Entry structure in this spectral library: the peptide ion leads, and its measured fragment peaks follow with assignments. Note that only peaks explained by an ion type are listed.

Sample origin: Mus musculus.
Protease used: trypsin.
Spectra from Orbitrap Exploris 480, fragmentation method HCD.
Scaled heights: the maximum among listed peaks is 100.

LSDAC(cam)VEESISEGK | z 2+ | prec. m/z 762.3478
(129.102 31) y1-18
(173.129 24) a2
(183.112 14) b2-18
(187.106 22) y2-17
(201.123 38) b2
(204.134 27) y2
(274.104 18) internal-SDA
(298.141 23) b3-18
(316.150 42) b3
(387.183 21) b4
(420.205 30) y4
(620.319 30) y6
(749.363 34) y7
(878.414 100) y8
(977.482 79) y9
(1137.494 52) y10
(1208.537 35) y11
(1323.567 36) y12
(1410.599 24) y13
Confidence: high